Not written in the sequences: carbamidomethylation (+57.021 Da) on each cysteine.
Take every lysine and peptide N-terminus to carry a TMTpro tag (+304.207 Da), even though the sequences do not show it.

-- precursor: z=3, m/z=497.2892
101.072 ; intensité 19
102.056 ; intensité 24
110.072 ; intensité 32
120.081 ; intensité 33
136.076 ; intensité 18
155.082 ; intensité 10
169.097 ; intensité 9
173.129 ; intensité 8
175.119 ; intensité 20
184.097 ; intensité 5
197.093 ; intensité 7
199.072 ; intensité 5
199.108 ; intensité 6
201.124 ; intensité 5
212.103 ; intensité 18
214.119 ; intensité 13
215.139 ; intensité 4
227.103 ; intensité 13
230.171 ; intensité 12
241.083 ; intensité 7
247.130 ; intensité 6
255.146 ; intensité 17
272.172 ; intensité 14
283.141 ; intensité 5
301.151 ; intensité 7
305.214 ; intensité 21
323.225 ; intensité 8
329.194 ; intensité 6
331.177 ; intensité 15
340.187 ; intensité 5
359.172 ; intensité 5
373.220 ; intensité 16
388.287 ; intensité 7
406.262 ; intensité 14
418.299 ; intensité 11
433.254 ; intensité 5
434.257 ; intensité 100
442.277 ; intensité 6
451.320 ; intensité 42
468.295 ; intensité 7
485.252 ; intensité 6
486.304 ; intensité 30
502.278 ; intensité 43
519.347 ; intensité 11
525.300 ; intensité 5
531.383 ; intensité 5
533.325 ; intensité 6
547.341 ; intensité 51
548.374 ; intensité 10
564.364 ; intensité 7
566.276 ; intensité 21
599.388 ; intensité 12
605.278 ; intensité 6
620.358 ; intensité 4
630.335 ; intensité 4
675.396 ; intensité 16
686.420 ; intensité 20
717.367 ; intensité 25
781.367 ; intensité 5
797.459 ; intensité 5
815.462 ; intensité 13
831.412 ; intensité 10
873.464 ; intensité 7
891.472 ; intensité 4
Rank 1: EIQESLLTPR
ID confidence: near certain
Calculated mass: 1488.8472 Da
Bond coverage: 9 of 9
Measured neutral mass: 1488.846 Da
What each peak is: 101.072 (imm. Q); 102.056 (imm. E); 175.119 (y1); 255.146 (y2-NH3); 272.172 (y2); 305.214 (cleaved tag); 373.220 (y3); 406.262 (a1); 434.257 (b1); 468.295 (y4-H2O); 486.304 (y4); 519.347 (a2); 547.341 (b2); 599.388 (y5); 675.396 (b3); 686.420 (y6); 797.459 (y7-H2O); 815.462 (y7); 873.464 (b5-H2O); 891.472 (b5)

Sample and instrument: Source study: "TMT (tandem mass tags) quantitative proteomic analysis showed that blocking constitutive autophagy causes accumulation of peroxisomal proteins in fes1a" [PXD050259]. The sample material stems from Arabidopsis thaliana. Experimental condition: material: seedlings; medium: MS solid medium. The peptides come from proteins digested with trypsin. MS2 spectra: HCD, acquired on Q Exactive HF.